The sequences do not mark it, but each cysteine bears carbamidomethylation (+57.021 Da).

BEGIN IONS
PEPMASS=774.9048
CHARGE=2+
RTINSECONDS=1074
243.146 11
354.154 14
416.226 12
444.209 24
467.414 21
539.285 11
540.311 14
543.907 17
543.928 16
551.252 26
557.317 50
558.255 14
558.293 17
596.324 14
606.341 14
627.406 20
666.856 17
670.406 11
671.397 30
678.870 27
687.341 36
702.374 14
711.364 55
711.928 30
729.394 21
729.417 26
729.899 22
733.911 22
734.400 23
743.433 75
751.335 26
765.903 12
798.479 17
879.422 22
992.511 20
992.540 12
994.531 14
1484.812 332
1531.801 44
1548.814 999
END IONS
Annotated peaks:
ion	m/z
y(5)+	551.252
y(7)+ +AE	751.335
y(8)+ +K	879.422
y(9)+ +L	992.511
b(4)+	444.209
b(7)+ +LLK	798.479
b(5)-H2O+	539.285
precursor-H2O++	765.903
Likeliest peptide: KGEELLKAEEM[+15.9949]GAK
Estimated probability: 90%
Not ruled out: none in contention
PTMs: oxidation on M11 | Precursor error: +5.5 ppm | Bonds covered: 5 of 13 | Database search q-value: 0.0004 | Source protein: Remorin (DBP, O80837) | Protein positions: 162-175 | Measured neutral mass: 1547.795 Da

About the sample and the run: The sample originates from Arabidopsis thaliana. Sample conditions: material: seedlings; time: 10 days; extract: anti-GFP immunoprecipitation. The peptides result from digestion with trypsin. These are CID spectra acquired on timsTOF Pro.